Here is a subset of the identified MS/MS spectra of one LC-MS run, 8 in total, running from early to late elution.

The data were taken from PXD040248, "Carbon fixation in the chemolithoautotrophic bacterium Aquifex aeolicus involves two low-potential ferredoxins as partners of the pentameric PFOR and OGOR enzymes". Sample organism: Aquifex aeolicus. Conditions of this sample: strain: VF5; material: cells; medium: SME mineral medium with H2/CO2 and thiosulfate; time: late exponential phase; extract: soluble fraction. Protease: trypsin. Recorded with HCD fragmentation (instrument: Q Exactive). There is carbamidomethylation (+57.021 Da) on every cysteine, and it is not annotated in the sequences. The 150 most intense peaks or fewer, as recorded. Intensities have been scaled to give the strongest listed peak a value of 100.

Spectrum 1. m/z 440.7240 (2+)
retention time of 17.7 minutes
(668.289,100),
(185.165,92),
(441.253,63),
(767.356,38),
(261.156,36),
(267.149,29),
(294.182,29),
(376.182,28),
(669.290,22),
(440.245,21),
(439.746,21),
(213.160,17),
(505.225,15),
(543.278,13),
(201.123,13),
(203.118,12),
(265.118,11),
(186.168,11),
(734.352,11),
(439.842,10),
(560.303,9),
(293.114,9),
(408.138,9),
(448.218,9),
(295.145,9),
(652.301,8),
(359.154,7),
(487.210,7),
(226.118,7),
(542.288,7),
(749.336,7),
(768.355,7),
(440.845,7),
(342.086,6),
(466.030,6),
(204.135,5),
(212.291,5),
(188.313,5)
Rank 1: IVYEDNK (0.99)
PTMs: none | Calculated mass: 879.4338 Da | Share of listed intensity explained: 57% | Taxon: Aquifex aeolicus
Fragment annotation: [(185.17, "a2"), (186.17, "a2 M+1"), (213.16, "b2"), (261.16, "y2"), (265.12, "int. YE-CO"), (293.11, "int. YE"), (359.15, "y3-NH3"), (376.18, "y3"), (408.14, "int. YED"), (487.21, "y4-H2O"), (505.23, "y4"), (668.29, "y5"), (669.29, "y5 M+1"), (767.36, "y6"), (768.36, "y6 M+1")]

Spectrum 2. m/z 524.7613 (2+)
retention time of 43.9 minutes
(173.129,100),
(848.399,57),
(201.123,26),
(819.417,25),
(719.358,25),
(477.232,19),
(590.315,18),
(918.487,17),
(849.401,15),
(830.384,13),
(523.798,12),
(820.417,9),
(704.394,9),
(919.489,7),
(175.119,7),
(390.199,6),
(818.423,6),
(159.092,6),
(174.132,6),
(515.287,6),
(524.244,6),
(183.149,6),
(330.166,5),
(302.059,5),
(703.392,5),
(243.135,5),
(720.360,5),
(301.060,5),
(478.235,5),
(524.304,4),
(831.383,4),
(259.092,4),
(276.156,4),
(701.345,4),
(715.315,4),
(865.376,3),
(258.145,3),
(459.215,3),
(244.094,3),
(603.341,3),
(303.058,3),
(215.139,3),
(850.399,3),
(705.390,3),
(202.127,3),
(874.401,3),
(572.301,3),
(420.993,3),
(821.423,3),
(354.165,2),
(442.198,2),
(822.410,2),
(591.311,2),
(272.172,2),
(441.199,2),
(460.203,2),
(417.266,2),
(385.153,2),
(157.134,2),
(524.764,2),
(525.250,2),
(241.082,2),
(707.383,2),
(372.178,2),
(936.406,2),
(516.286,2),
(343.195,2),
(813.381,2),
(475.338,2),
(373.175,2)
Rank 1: SLEELSNEK (0.99)
PTMs: none | Calculated mass: 1047.5084 Da | Share of listed intensity explained: 64% | Taxon: Aquifex aeolicus
Fragment annotation: [(173.13, "a2"), (174.13, "a2 M+1"), (201.12, "b2"), (202.13, "b2 M+1"), (215.14, "int. LE-CO"), (241.08, "int. EE-H2O"), (243.14, "int. LE"), (244.09, "int. NE"), (258.15, "y2-H2O"), (259.09, "int. EE"), (276.16, "y2"), (330.17, "b3"), (354.17, "int. LEE-H2O"), (372.18, "int. LEE"), (373.18, "y3-NH3"), (390.20, "y3"), (441.20, "b4-H2O"), (460.20, "y4-NH3"), (477.23, "y4"), (478.24, "y4 M+1"), (524.76, "precursor(2+)"), (590.32, "y5"), (701.35, "y6-H2O"), (719.36, "y6"), (720.36, "y6 M+1"), (830.38, "y7-H2O"), (831.38, "y7-H2O M+1"), (848.40, "y7"), (849.40, "y7 M+1"), (850.40, "y7 M+2")]

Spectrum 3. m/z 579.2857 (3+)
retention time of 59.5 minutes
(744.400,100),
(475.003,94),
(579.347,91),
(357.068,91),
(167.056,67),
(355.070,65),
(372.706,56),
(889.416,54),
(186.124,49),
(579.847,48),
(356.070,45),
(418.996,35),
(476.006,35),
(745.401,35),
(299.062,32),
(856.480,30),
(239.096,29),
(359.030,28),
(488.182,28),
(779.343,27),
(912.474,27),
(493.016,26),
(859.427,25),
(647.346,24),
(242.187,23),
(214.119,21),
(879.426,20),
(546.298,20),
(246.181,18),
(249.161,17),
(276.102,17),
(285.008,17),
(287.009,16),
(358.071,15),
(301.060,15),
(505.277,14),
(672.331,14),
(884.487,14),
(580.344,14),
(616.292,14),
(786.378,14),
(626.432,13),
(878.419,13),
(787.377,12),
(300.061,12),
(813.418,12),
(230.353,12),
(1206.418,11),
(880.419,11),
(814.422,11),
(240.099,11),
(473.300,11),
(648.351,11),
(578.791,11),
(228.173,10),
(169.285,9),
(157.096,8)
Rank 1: NVKYPM[Oxidation]GADPTGQVSR (0.90)
PTMs: oxidation on M6 | Calculated mass: 1734.8359 Da | Share of listed intensity explained: 26% | Taxon: Aquifex aeolicus
Fragment annotation: [(186.12, "a2"), (214.12, "b2"), (276.10, "int. M[Oxidation]GA"), (372.71, "y7(2+)"), (488.18, "int. PM[Oxidation]GAD"), (505.28, "b4"), (546.30, "y5"), (616.29, "y12(2+)"), (647.35, "y6"), (648.35, "y6 M+1"), (744.40, "y7"), (745.40, "y7 M+1"), (859.43, "y8")]

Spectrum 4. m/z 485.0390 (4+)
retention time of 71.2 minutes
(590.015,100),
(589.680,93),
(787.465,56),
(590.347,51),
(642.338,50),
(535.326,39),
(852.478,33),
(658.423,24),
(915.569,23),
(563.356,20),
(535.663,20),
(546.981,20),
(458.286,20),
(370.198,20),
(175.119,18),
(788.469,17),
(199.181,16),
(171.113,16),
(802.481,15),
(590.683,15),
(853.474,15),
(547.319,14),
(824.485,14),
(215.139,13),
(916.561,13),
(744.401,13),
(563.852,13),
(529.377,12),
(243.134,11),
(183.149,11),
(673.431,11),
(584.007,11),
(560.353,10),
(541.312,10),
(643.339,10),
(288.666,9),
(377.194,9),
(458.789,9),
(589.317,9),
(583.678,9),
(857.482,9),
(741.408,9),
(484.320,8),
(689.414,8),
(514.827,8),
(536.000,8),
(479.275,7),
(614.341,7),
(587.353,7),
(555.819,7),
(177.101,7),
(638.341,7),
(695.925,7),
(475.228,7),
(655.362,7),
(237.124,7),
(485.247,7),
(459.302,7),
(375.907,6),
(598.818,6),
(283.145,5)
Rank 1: GLYGRPPAPIKEEIIRK (0.99)
PTMs: none | Calculated mass: 1936.1258 Da | Share of listed intensity explained: 58% | Taxon: Aquifex aeolicus
Fragment annotation: [(171.11, "b2"), (215.14, "int. EI-CO"), (243.13, "int. EI"), (375.91, "y9(3+)"), (377.19, "int. YGR"), (458.29, "y7(2+)"), (458.79, "y7(2+) M+1"), (514.83, "y8(2+)"), (529.38, "y4"), (535.33, "y14(3+)"), (535.66, "y14(3+) M+1"), (536.00, "y14(3+) M+2"), (563.36, "y9(2+)"), (589.68, "y15(3+)"), (590.02, "y15(3+) M+1"), (590.35, "y15(3+) M+2"), (590.68, "y15(3+) M+3"), (658.42, "y5"), (695.93, "y12(2+)"), (741.41, "b7"), (787.47, "y6"), (788.47, "y6 M+1"), (802.48, "y14(2+)"), (915.57, "y7")]

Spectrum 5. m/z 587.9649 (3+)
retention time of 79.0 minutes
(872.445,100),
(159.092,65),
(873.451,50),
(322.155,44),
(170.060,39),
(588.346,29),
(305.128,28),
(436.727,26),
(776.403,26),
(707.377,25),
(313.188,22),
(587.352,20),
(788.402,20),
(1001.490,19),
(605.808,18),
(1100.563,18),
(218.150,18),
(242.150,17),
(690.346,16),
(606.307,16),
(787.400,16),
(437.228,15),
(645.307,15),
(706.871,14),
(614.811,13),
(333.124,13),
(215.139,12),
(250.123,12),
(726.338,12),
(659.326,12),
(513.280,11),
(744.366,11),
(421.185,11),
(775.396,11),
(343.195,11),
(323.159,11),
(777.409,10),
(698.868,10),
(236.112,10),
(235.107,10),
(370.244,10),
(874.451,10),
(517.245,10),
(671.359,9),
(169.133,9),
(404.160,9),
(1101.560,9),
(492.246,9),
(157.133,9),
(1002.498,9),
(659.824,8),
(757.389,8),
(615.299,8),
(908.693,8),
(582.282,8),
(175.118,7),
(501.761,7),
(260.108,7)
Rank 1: WYALQVEPGKENEAK (0.99)
PTMs: none | Calculated mass: 1760.8733 Da | Share of listed intensity explained: 60% | Taxon: Aquifex aeolicus
Fragment annotation: [(159.09, "Imm-W"), (218.15, "y2"), (235.11, "int. YA"), (242.15, "int. LQ"), (313.19, "int. ALQ"), (322.16, "a2"), (323.16, "a2 M+1"), (421.19, "b3"), (436.73, "y8(2+)"), (437.23, "y8(2+) M+1"), (492.25, "y9-H2O(2+)"), (582.28, "precursor-NH3(3+)"), (605.81, "y11-H2O(2+)"), (606.31, "y11-H2O(2+) M+1"), (614.81, "y11(2+)"), (645.31, "b5-NH3"), (671.36, "y12(2+)"), (706.87, "y13(2+)"), (744.37, "b6-NH3"), (757.39, "y7-H2O"), (775.40, "y7"), (788.40, "y14(2+)"), (872.45, "y8"), (873.45, "y8 M+1"), (874.45, "y8 M+2"), (1001.49, "y9"), (1002.50, "y9 M+1"), (1100.56, "y10"), (1101.56, "y10 M+1")]

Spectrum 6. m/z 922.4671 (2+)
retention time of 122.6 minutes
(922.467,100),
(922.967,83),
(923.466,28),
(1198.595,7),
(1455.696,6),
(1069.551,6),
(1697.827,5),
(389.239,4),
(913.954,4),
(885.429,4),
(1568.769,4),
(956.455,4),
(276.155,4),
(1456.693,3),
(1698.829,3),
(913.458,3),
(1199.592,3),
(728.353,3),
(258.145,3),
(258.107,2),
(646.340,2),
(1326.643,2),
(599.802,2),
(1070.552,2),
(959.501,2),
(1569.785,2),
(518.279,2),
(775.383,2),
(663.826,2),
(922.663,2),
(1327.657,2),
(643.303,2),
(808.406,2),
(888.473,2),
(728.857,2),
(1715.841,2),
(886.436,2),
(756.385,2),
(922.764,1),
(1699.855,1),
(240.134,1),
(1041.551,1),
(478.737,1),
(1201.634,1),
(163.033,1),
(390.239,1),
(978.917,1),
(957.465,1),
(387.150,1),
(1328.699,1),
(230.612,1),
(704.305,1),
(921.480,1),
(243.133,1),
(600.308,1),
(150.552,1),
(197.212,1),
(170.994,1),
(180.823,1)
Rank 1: VEREELEALEQELEK (0.99)
PTMs: none | Calculated mass: 1842.9211 Da | Share of listed intensity explained: 95% | Taxon: Aquifex aeolicus
Fragment annotation: [(243.13, "int. EL"), (258.11, "int. EQ"), (258.15, "y2-H2O"), (276.16, "y2"), (387.15, "int. EQE"), (389.24, "y3"), (390.24, "y3 M+1"), (478.74, "b8(2+)"), (518.28, "y4"), (599.80, "b10(2+)"), (600.31, "b10(2+) M+1"), (643.30, "b5"), (646.34, "y5"), (663.83, "b11(2+)"), (728.35, "b12(2+)"), (728.86, "b12(2+) M+1"), (756.39, "b6"), (775.38, "y6"), (808.41, "y13(2+)"), (885.43, "b7"), (886.44, "b7 M+1"), (888.47, "y7"), (913.46, "precursor-H2O(2+)"), (913.95, "precursor-NH3(2+)"), (922.47, "precursor(2+)"), (922.97, "precursor(2+) M+1"), (923.47, "precursor(2+) M+2"), (956.46, "b8"), (957.47, "b8 M+1"), (959.50, "y8"), (1041.55, "a9"), (1069.55, "b9"), (1070.55, "b9 M+1"), (1198.60, "b10"), (1199.59, "b10 M+1"), (1201.63, "y10"), (1326.64, "b11"), (1327.66, "b11 M+1"), (1455.70, "b12"), (1456.69, "b12 M+1"), (1568.77, "b13"), (1569.79, "b13 M+1"), (1697.83, "b14"), (1698.83, "b14 M+1")]

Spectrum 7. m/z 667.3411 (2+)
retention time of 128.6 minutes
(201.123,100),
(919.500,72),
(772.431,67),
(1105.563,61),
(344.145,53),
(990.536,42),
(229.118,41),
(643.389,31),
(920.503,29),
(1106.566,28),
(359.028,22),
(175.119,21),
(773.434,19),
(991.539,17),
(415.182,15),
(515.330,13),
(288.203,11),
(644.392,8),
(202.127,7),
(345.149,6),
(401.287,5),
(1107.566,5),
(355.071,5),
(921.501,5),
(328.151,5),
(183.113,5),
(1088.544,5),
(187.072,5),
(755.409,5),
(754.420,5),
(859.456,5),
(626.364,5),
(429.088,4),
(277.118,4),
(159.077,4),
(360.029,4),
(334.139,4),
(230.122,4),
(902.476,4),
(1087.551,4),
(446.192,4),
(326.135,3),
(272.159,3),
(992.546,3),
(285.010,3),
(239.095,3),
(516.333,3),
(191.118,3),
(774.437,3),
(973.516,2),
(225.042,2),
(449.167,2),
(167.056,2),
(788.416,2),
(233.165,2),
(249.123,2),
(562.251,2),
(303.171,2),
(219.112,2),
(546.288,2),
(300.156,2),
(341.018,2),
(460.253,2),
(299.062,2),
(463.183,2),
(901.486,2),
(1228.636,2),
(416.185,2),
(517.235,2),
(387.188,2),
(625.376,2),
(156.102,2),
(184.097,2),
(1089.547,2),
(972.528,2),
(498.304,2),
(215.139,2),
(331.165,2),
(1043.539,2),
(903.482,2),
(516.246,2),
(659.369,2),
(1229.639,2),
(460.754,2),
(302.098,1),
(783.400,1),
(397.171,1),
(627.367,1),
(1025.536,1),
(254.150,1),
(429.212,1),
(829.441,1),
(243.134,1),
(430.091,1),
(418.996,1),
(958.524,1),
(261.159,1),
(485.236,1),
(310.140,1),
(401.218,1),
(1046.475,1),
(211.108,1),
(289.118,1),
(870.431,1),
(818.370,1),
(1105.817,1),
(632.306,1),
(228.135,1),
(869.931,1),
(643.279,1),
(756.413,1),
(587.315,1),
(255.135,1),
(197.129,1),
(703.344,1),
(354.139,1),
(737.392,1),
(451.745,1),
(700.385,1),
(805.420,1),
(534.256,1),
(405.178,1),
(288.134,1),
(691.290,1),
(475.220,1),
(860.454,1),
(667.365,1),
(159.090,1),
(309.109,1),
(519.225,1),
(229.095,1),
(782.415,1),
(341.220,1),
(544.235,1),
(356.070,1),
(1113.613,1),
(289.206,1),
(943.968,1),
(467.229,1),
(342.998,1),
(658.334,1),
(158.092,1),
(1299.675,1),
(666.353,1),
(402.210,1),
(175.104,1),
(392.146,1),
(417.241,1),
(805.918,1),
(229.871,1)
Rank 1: DLDAFEQNLIR (0.99)
PTMs: none | Calculated mass: 1332.6674 Da | Share of listed intensity explained: 84% | Taxon: Aquifex aeolicus
Fragment annotation: [(158.09, "y1-NH3"), (159.08, "int. DA-CO"), (175.12, "y1"), (187.07, "int. DA"), (191.12, "int. AF-CO"), (201.12, "a2"), (202.13, "a2 M+1"), (211.11, "b2-H2O"), (219.11, "int. AF"), (228.14, "int. NL"), (229.12, "b2"), (230.12, "b2 M+1"), (249.12, "int. FE-CO"), (277.12, "int. FE"), (288.20, "y2"), (289.21, "y2 M+1"), (300.16, "int. LDA"), (326.14, "b3-H2O"), (334.14, "int. DAF"), (341.22, "int. NLI"), (344.15, "b3"), (345.15, "b3 M+1"), (387.19, "a4"), (397.17, "b4-H2O"), (401.29, "y3"), (405.18, "int. FEQ"), (415.18, "b4"), (416.19, "b4 M+1"), (460.25, "y7(2+)"), (460.75, "y7(2+) M+1"), (463.18, "int. DAFE"), (485.24, "int. EQNL"), (498.30, "y4-NH3"), (515.33, "y4"), (516.33, "y4 M+1"), (534.26, "a5"), (544.24, "b5-H2O"), (562.25, "b5"), (626.36, "y5-NH3"), (627.37, "y5-NH3 M+1"), (643.39, "y5"), (644.39, "y5 M+1"), (658.33, "precursor-H2O(2+)"), (691.29, "b6"), (754.42, "y6-H2O"), (755.41, "y6-NH3"), (756.41, "y6-NH3 M+1"), (772.43, "y6"), (773.43, "y6 M+1"), (774.44, "y6 M+2"), (901.49, "y7-H2O"), (902.48, "y7-NH3"), (903.48, "y7-NH3 M+1"), (919.50, "y7"), (920.50, "y7 M+1"), (921.50, "y7 M+2"), (972.53, "y8-H2O"), (973.52, "y8-NH3"), (990.54, "y8"), (991.54, "y8 M+1"), (992.55, "y8 M+2"), (1046.48, "b9"), (1087.55, "y9-H2O"), (1088.54, "y9-NH3"), (1089.55, "y9-NH3 M+1"), (1105.56, "y9"), (1106.57, "y9 M+1"), (1107.57, "y9 M+2")]
Likely co-fragmented peptide: ELELKGEPFVAEIEIER (3+, m/z 667.69): b2 243.13, y4 546.29, y5 659.37, y6 788.42, y7 859.46, y8 958.52, b9 1043.54

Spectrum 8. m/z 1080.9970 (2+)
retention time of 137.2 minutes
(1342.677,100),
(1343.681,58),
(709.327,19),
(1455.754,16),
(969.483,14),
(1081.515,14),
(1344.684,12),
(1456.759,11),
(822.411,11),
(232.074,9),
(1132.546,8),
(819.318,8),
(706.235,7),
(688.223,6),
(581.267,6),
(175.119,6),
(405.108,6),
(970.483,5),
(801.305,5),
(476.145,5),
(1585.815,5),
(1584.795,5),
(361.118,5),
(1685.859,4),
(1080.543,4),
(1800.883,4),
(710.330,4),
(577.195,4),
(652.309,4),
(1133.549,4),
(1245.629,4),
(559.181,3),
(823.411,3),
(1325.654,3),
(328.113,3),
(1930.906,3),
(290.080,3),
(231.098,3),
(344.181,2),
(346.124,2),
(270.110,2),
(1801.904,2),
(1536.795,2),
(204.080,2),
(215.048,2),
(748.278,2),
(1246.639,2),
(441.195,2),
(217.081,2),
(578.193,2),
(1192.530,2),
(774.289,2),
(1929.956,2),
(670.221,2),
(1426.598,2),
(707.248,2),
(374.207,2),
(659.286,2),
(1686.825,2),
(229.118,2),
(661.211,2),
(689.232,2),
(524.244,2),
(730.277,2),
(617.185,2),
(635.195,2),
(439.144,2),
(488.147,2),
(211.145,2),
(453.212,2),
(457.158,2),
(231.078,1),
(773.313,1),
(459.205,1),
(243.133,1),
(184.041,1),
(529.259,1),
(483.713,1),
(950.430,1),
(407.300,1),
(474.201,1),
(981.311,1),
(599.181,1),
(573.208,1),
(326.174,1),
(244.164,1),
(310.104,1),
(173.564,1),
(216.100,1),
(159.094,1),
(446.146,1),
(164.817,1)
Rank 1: ACEDTELPLYFIGAGAYDR (0.99)
PTMs: only the fixed ones | Calculated mass: 2159.9834 Da | Share of listed intensity explained: 82% | Taxon: Aquifex aeolicus
Fragment annotation: [(175.12, "y1"), (204.08, "a2"), (211.15, "int. LP"), (217.08, "int. DT"), (231.10, "int. TE"), (232.07, "b2"), (243.13, "int. EL"), (290.08, "int. CE"), (326.17, "int. TEL-H2O"), (328.11, "int. EDT-H2O"), (344.18, "int. TEL"), (346.12, "int. EDT"), (361.12, "b3"), (374.21, "int. PLY"), (405.11, "int. CED"), (453.21, "y3"), (476.15, "b4"), (524.24, "y4"), (559.18, "b5-H2O"), (577.20, "b5"), (578.19, "b5 M+1"), (581.27, "y5"), (652.31, "y6"), (688.22, "b6-H2O"), (689.23, "b6-H2O M+1"), (706.24, "b6"), (709.33, "y7"), (710.33, "y7 M+1"), (801.31, "b7-H2O"), (819.32, "b7"), (822.41, "y8"), (823.41, "y8 M+1"), (969.48, "y9"), (970.48, "y9 M+1"), (1132.55, "y10"), (1133.55, "y10 M+1"), (1192.53, "b10"), (1245.63, "y11"), (1246.64, "y11 M+1"), (1325.65, "y12-NH3"), (1342.68, "y12"), (1343.68, "y12 M+1"), (1344.68, "y12 M+2"), (1455.75, "y13"), (1456.76, "y13 M+1"), (1584.80, "y14"), (1685.86, "y15"), (1800.88, "y16")]